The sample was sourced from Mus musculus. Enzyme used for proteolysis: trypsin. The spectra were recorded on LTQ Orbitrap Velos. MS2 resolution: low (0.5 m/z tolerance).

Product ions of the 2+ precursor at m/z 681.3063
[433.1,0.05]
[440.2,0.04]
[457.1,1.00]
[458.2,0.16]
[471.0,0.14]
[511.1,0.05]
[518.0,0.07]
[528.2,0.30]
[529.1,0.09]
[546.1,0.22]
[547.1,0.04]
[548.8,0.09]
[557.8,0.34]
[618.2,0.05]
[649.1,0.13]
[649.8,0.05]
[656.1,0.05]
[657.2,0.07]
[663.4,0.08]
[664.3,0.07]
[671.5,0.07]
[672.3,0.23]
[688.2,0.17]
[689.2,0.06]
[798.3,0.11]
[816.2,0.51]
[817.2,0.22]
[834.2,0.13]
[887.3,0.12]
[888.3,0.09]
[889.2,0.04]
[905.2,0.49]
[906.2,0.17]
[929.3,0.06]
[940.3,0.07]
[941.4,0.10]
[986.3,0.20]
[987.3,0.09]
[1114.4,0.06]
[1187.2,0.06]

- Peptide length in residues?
  It has 12 residues.

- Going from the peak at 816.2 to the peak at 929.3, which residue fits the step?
  The interval measures 113.1 and matches leucine or isoleucine (L/I), residue mass 113.1.

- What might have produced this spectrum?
  SC[Carbamidomethyl]QGIQC[Carbamidomethyl]APGQR, 99%

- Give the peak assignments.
  y4 = 457.1, y7 = 816.2, b8 = 905.2, y10++ = 557.8, y5 = 528.2, precursor-H2O++ = 672.3, b5 = 546.1, y9 = 986.3, b8 13C = 906.2, y6 = 688.2, y4 13C = 458.2, b7 = 834.2, b8-H2O = 887.3, y9 13C = 987.3, a5 = 518.0, b6-NH3 = 657.2, y8 = 929.3, b11 = 1187.2, y10 = 1114.4, y6 13C = 689.2, b6-H2O = 656.1, b4 = 433.1, y5-NH3 = 511.1, b5 13C = 547.1, y4-NH3 = 440.2